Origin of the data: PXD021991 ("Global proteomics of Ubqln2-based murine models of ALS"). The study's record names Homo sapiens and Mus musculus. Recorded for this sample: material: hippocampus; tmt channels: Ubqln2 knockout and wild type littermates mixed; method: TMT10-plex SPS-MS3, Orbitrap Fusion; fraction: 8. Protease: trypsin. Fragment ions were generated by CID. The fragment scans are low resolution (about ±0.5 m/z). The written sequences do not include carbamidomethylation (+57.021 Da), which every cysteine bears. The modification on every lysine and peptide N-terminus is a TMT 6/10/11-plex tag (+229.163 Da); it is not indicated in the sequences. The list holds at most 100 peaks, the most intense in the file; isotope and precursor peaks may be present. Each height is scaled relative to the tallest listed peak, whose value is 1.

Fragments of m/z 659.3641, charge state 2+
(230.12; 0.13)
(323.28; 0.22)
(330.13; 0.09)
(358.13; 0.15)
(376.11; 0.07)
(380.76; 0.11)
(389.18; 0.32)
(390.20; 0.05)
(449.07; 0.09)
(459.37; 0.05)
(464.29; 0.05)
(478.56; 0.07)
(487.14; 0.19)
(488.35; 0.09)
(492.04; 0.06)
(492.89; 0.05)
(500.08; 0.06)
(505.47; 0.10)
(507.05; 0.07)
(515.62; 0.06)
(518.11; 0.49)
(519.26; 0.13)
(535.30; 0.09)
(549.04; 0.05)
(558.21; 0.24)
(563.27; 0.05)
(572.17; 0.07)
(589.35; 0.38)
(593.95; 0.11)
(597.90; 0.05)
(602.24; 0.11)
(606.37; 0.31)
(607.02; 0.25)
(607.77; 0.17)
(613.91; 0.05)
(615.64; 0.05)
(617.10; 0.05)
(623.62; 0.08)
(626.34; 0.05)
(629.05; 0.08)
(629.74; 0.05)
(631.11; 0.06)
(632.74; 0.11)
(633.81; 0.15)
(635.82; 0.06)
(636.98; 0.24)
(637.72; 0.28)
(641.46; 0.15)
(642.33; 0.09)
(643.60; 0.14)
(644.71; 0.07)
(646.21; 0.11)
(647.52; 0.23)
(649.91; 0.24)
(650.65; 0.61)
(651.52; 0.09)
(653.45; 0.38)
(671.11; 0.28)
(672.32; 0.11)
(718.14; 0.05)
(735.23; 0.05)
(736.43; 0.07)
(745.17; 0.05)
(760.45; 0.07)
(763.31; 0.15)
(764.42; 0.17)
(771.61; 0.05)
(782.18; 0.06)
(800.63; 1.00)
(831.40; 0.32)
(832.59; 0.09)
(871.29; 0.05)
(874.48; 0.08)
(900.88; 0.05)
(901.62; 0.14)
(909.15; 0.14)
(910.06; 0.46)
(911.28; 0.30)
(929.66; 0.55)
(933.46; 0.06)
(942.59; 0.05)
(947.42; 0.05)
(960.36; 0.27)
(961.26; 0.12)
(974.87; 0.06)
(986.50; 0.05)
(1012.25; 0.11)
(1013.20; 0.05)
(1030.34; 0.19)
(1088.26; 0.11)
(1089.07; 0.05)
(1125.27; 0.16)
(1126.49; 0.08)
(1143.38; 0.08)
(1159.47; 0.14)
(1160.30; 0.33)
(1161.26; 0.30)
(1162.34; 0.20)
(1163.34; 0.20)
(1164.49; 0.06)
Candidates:
  QEALEETLR (0.99)
Modified residues: only the fixed ones | Chemical formula: C53[13C]4H97N14[15N]O20 | Calculated monoisotopic mass: 1316.7139 Da | Error: -0.2 ppm | Explained intensity: 23% | Bonds covered: 7 of 8 | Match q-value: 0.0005
Peak annotations:
* 330.13 = a1
* 358.13 = b1
* 380.76 = y6²⁺
* 389.18 = y3
* 390.20 = y3+i
* 487.14 = b2
* 518.11 = y4
* 519.26 = y4+i
* 558.21 = b3
* 650.65 = parent-H2O²⁺
* 760.45 = y6
* 831.40 = y7
* 832.59 = y7+i
* 960.36 = y8
* 961.26 = y8+i
* 1030.34 = b7
* 1143.38 = b8